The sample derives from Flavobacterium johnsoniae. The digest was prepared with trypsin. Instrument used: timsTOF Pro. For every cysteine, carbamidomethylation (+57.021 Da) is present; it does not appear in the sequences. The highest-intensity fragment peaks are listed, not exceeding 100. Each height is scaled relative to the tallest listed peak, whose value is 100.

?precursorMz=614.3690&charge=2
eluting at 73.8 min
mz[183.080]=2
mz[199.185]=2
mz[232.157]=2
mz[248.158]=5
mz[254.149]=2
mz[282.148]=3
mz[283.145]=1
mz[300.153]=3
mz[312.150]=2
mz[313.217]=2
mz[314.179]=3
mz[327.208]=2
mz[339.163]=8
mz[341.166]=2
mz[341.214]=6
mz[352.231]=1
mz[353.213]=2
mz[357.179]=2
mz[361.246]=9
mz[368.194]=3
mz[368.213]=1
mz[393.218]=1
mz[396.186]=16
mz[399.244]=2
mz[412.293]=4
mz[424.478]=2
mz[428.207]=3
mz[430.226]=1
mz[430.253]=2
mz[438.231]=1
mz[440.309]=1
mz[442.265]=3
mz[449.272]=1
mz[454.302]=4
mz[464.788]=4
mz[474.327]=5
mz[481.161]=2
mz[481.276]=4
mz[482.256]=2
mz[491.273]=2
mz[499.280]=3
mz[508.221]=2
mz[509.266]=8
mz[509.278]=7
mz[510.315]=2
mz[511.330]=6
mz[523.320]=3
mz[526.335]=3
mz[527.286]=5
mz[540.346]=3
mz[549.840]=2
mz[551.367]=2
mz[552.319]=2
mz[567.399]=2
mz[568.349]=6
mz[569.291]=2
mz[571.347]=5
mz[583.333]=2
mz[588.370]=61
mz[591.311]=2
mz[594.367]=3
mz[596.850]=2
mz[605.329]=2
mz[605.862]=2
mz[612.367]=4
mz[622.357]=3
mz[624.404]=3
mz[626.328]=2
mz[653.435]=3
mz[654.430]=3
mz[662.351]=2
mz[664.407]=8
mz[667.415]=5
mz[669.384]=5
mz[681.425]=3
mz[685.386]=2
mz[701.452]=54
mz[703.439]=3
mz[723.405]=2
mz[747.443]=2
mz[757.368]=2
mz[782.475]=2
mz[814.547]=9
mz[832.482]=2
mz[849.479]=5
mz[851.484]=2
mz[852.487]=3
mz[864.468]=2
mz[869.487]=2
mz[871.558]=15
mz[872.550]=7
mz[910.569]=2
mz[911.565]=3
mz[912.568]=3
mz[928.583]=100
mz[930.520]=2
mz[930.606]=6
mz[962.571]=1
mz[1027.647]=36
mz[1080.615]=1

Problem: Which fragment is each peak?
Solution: 248.158 [y2]; 361.246 [y3]; 474.327 [y4]; 588.370 [y5]; 701.452 [y6]; 814.547 [y7]; 871.558 [y8]; 928.583 [y9]; 464.788 [y9++]; 1027.647 [y10]; 549.840 [y11++]; 300.153 [b3]; 357.179 [b4]; 527.286 [b6]; 571.347 [y5-NH3]; 910.569 [y9-H2O]; 911.565 [y9-NH3]; 183.080 [b2-H2O]; 282.148 [b3-H2O]; 339.163 [b4-H2O]; 396.186 [b5-H2O]; 509.266 [b6-H2O]; 622.357 [b7-H2O]; 849.479 [b9-H2O]; 962.571 [b10-H2O]; 605.862 [prec-NH3++]; 442.265 [internal NIIT]; 454.302 [internal LINI]; 912.568 [y9-NH3 iso1]

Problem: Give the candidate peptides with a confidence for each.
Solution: {"EAVGGLINIITK": 0.99}